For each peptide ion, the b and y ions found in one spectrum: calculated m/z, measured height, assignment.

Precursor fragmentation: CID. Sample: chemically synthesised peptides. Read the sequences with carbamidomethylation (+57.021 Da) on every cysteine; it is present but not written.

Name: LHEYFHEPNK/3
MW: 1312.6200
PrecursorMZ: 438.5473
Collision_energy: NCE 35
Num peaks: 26
131.081 1 y2^2
147.113 3 y1
244.129 1 y4^2
251.150 39 b2
261.156 2 y2
272.132 1 b4^2
312.659 12 y5^2
358.208 34 y3
380.193 6 b3
386.193 4 y6^2
414.195 35 b6^2
467.725 12 y7^2
478.717 48 b7^2
487.251 14 y4
527.243 2 b8^2
532.246 100 y8^2
543.256 4 b4
584.265 37 b9^2
600.775 70 y9^2
624.310 7 y5
690.325 10 b5
771.378 3 y6
827.383 2 b6
934.442 1 y7
956.426 2 b7
1063.484 1 y8

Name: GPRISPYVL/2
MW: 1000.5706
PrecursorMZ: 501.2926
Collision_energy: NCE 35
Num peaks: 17
231.170 3 y2
256.153 1 b5^2
304.679 1 b6^2
311.183 1 b3
386.211 2 b7^2
394.234 1 y3
424.255 1 y7^2
424.267 1 b4
435.745 100 b8^2
472.782 1 y8^2
491.286 4 y4
511.299 2 b5
578.318 1 y5
608.352 1 b6
691.403 1 y6
771.415 9 b7
870.483 8 b8

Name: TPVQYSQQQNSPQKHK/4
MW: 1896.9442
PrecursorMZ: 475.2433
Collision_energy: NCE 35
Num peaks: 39
138.094 1 y3^3
147.113 1 y1
180.780 1 y4^3
199.108 2 b2
213.131 1 y5^3
242.142 1 y6^3
270.666 1 y4^2
280.156 1 y7^3
284.172 3 y2
298.176 2 b3
319.193 1 y5^2
322.842 3 y8^3
362.709 4 y6^2
365.528 17 y9^3
408.214 11 y10^3
419.730 29 y7^2
426.235 33 b4
437.225 9 y11^3
483.759 49 y8^2
491.580 7 y12^3
534.266 3 y13^3
547.789 100 y9^2
567.289 5 y14^3
584.620 4 b15^3
589.298 45 b5
599.639 4 y15^3
611.818 61 y10^2
637.378 8 y5
655.334 13 y11^2
676.330 18 b6
724.410 1 y6
736.866 2 y12^2
800.895 1 y13^2
804.389 9 b7
838.453 1 y7
850.429 1 y14^2
932.447 1 b8
966.512 1 y8
1261.581 1 b11

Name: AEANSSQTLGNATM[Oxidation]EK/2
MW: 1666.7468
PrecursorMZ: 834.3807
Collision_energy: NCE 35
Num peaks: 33
272.124 1 b3
276.155 3 y2
386.167 3 b4
423.191 10 y3
473.199 4 b5
490.740 1 y9^2
524.238 23 y4
554.769 1 y10^2
560.231 2 b6
595.276 18 y5
598.285 1 y11^2
641.801 1 y12^2
688.290 7 b7
698.822 8 y13^2
709.319 16 y6
734.341 17 y14^2
766.340 100 y7
789.337 8 b8
798.862 3 y15^2
879.424 32 y8
902.421 23 b9
959.443 7 b10
980.472 36 y9
1073.486 9 b11
1108.530 17 y10
1144.523 15 b12
1195.562 19 y11
1245.571 7 b13
1282.594 14 y12
1392.606 6 b14
1396.637 2 y13
1467.674 3 y14
1521.649 6 b15

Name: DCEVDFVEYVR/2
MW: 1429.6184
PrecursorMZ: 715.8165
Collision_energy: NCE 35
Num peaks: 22
274.187 6 y2
276.065 15 b2
333.184 1 y5^2
405.107 23 b3
437.251 34 y3
464.232 1 y7^2
504.176 27 b4
566.293 52 y4
578.288 1 y9^2
619.203 17 b5
658.303 8 y10^2
665.362 39 y5
766.271 24 b6
812.430 30 y6
865.340 40 b7
927.457 100 y7
994.382 22 b8
1026.526 42 y8
1155.568 40 y9
1157.446 12 b9
1256.514 23 b10
1315.599 1 y10

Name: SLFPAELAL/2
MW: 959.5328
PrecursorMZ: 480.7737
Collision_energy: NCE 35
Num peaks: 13
201.123 17 b2
203.139 14 y2
316.223 64 y3
348.192 40 b3
445.245 37 b4
445.266 37 y4
516.282 12 b5
516.303 12 y5
613.356 68 y6
645.324 85 b6
758.408 21 b7
760.424 24 y7
829.445 100 b8

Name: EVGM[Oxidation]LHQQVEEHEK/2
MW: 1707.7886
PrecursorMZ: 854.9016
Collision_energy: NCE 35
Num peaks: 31
276.155 4 y2
286.140 1 b3
413.214 29 y3
433.175 7 b4
449.717 1 y7^2
470.221 4 b8^2
542.257 38 y4
546.259 7 b5
582.276 16 y9^2
584.277 5 b10^2
638.818 9 y10^2
671.299 46 y5
683.318 23 b6
712.335 7 y11^2
717.328 15 b12^2
740.846 100 y12^2
770.368 26 y6
781.849 88 b13^2
790.380 83 y13^2
811.377 35 b7
898.427 21 y7
939.435 12 b8
1026.485 37 y8
1038.504 24 b9
1163.544 63 y9
1167.546 39 b10
1276.628 20 y10
1296.589 33 b11
1433.648 10 b12
1480.685 4 y12
1562.690 1 b13

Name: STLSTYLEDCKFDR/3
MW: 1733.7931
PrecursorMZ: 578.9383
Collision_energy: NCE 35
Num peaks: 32
175.119 1 y1
189.087 4 b2
219.111 1 y3^2
283.158 1 y4^2
290.146 1 y2
302.171 1 b3
363.174 6 y5^2
389.203 2 b4
420.687 4 y6^2
437.214 1 y3
485.208 4 y7^2
490.251 1 b5
541.750 7 y8^2
565.309 1 y4
623.282 8 y9^2
649.800 1 b11^2
653.314 1 b6
673.806 11 y10^2
717.322 45 y11^2
725.340 1 y5
766.398 1 b7
773.864 100 y12^2
780.848 1 b13^2
824.388 2 y13^2
840.367 1 y6
895.441 1 b8
969.409 1 y7
1010.468 3 b9
1082.494 1 y8
1170.498 1 b10
1346.604 1 y10
1560.689 1 b13

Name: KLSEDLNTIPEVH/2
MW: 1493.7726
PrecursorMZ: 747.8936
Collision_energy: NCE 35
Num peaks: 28
242.186 1 b2
255.145 12 y2
329.218 1 b3
348.190 1 y6^2
384.188 1 y3
451.235 1 b8^2
458.261 2 b4
481.241 94 y4
556.303 1 b10^2
573.288 8 b5
594.325 9 y5
620.825 1 b11^2
627.304 1 y11^2
670.359 2 b12^2
686.372 7 b6
695.372 6 y6
800.415 5 b7
809.415 7 y7
901.463 7 b8
922.499 9 y8
1014.547 100 b9
1037.526 4 y9
1111.599 2 b10
1166.569 2 y10
1240.642 15 b11
1253.601 8 y11
1339.710 34 b12
1366.685 5 y12

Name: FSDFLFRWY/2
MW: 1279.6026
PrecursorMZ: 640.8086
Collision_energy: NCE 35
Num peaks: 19
182.081 3 y1
235.108 6 b2
350.135 16 b3
368.160 32 y2
392.711 1 y5^2
466.245 1 y6^2
497.203 12 b4
524.262 44 y3
550.272 39 b8^2
567.274 1 y8^2
610.287 45 b5
671.330 100 y4
757.356 20 b6
784.414 42 y5
913.457 55 b7
931.482 15 y6
1046.509 21 y7
1099.536 30 b8
1133.542 5 y8

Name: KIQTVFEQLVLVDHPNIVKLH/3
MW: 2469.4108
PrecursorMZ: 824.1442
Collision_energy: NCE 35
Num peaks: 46
236.150 1 b4^2
242.186 1 b2
269.161 6 y2
359.218 1 b6^2
370.245 5 b3
397.256 5 y3
410.756 4 y7^2
471.293 6 b4
479.285 14 y8^2
496.324 9 y4
544.311 5 b9^2
570.361 15 b5
586.333 9 y10^2
593.845 3 b10^2
609.408 2 y5
650.387 7 b11^2
692.409 7 y12^2
717.429 13 b6
723.451 22 y6
757.435 10 b13^2
825.964 1 b14^2
846.472 7 b7
874.491 7 b15^2
877.502 12 y15^2
931.512 14 b16^2
951.036 41 y16^2
957.563 12 y8
974.531 8 b8
1000.570 14 y17^2
1037.588 33 b18^2
1051.094 22 y18^2
1072.590 10 y9
1087.615 9 b9
1101.636 33 b19^2
1115.123 52 y19^2
1158.178 100 b20^2
1171.658 73 y10
1171.665 73 y20^2
1186.683 4 b10
1284.742 4 y11
1299.767 3 b11
1383.811 3 y12
1398.836 3 b12
1496.895 1 y13
1513.862 8 b13
1650.921 2 b14

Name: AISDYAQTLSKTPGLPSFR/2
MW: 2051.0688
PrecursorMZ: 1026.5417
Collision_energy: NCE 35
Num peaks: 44
322.187 1 y2
387.187 1 b4
409.219 1 y3
506.272 25 y4
545.306 1 y10^2
550.251 2 b5
589.806 1 b11^2
601.848 1 y11^2
619.356 3 y5
621.288 3 b6
640.330 1 b12^2
652.372 1 y12^2
676.378 4 y6
716.401 4 y13^2
717.367 1 b14^2
749.346 4 b7
751.920 5 y14^2
773.430 100 y7
773.909 100 b15^2
822.436 3 b16^2
833.452 34 y15^2
850.394 7 b8
865.952 1 b17^2
874.478 50 y8
939.486 2 b18^2
963.478 7 b9
991.023 6 y18^2
1002.573 17 y9
1050.510 3 b10
1089.605 36 y10
1178.605 5 b11
1202.689 19 y11
1279.653 37 b12
1303.737 19 y12
1376.706 1 b13
1431.795 10 y13
1433.727 2 b14
1502.833 7 y14
1546.811 11 b15
1643.864 1 b16
1665.896 1 y15
1730.896 1 b17
1867.955 1 y17
1877.964 3 b18

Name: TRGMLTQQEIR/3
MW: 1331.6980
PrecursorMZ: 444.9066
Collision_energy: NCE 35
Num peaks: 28
158.092 1 b3^2
175.119 11 y1
209.126 1 y3^2
223.613 1 b4^2
258.156 3 b2
273.156 11 y4^2
280.155 8 b5^2
288.203 23 y2
315.178 4 b3
330.679 27 b6^2
337.185 25 y5^2
387.709 24 y6^2
394.708 50 b7^2
417.246 39 y3
446.218 1 b4
458.737 14 b8^2
523.258 26 b9^2
538.282 1 y9^2
545.304 100 y4
559.302 24 b5
579.800 15 b10^2
616.332 13 y10^2
660.350 29 b6
673.363 24 y5
774.410 9 y6
788.408 6 b7
887.495 1 y7
1045.510 1 b9

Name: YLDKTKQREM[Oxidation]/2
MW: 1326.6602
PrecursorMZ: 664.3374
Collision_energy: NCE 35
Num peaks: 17
277.155 9 b2
392.182 33 b3
451.197 43 y3
468.750 100 y7^2
517.293 72 b8^2
520.277 17 b4
526.264 62 y8^2
579.255 11 y4
581.814 57 b9^2
582.806 55 y9^2
621.324 58 b5
707.350 45 y5
808.398 95 y6
936.493 23 y7
1033.579 27 b8
1051.520 6 y8
1162.621 12 b9